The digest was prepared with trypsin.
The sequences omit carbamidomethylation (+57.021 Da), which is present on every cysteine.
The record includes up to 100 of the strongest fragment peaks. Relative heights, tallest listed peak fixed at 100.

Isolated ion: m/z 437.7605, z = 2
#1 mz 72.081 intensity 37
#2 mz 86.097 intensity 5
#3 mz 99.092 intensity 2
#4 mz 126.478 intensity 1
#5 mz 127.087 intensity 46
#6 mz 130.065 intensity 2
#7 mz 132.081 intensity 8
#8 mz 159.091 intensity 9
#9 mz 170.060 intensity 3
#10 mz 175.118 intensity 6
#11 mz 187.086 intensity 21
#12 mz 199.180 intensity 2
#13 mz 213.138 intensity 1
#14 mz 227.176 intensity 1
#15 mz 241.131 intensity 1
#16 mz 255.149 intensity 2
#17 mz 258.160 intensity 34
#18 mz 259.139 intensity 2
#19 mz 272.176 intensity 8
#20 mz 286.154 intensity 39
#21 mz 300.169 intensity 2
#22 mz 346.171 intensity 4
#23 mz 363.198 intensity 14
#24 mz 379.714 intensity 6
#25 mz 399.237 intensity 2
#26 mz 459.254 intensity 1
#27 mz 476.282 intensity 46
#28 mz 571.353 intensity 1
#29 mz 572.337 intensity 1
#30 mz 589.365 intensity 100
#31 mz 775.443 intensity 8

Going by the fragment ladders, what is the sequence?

The precursor sits at m/z 437.7605 with charge 2+, so the neutral mass is 873.506 Da.

The y series is read from the C-terminus and starts from water plus a proton (19.018):
y1 175.118: +156.100 = R
y3 363.198: +188.080 = a mass that would fit G + M, or S + T
y4 476.282: +113.084 = L/I
y5 589.365: +113.083 = L/I
y6 775.443: +186.078 = W
Last y ion to MH+: 99.07 = V

In the b series, reading runs from the N-terminus and begins at a proton (1.007):
b2 286.154: +285.147 = a mass that would fit E + R, or V + W
b3 399.237: +113.083 = L/I

Combined: VWLL<gap 188.080>R. These steps give only the mass of each gap. Read L as L or I.

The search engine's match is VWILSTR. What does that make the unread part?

188.080: ST, 188.080 by calculation
The peptide's calculated mass is 873.507 Da.

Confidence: secure
Fragment matches: 175.12 is y1 | 363.20 is y3 | 476.28 is y4 | 589.37 is y5 | 775.44 is y6 | 286.15 is b2 | 399.24 is b3 | 259.14 is y2-NH3 | 346.17 is y3-NH3 | 459.25 is y4-NH3 | 571.35 is y5-H2O | 572.34 is y5-NH3 | 379.71 is y6-NH3 2+ | 258.16 is a2 | 199.18 is int(IL-CO) | 227.18 is int(IL) | 272.18 is int(WI-CO) | 300.17 is int(WI) | 72.08 is imm(V) | 86.10 is imm(L/I) | 159.09 is imm(W)